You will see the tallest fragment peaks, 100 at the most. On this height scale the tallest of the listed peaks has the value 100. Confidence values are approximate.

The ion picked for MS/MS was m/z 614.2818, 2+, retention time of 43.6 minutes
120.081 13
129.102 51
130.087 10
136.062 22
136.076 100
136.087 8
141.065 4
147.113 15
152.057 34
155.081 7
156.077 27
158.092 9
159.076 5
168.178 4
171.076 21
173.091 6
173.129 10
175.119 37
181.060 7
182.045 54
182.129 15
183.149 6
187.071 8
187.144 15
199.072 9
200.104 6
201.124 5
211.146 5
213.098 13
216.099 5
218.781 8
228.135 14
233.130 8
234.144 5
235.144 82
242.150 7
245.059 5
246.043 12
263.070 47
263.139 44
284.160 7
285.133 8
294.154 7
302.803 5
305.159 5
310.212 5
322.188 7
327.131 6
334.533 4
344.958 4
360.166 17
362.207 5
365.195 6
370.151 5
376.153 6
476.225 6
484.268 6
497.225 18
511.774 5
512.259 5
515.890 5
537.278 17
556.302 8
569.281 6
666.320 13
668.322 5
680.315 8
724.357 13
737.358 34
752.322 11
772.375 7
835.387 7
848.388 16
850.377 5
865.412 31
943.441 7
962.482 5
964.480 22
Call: DM[+15.9949]LQAGVHFGH (99%)
Theoretical neutral mass: 1226.5502 Da
Backbone bonds with an ion: 7 of 10
From protein: Small ribosomal subunit protein uS2 (rpsB, B4F2D3)
Location: 8-18
Specificity: one end was not made by the enzyme
Residues whose order the peaks leave open: D1-M2, A5-V7
Ion assignments: imm. F 120.081 | y1 156.077 | b2-64 199.072 | y2 213.098 | b2-18 245.059 | b2 263.070 | y3 360.166 | b3 376.153 | y4 497.225 | y7 724.357 | y8-17 835.387

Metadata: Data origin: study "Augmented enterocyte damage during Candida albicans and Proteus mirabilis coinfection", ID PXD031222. Species in the dataset: Candida albicans and Proteus mirabilis HI4320. The protease used was trypsin. For these measurements the instrument was Q Exactive HF.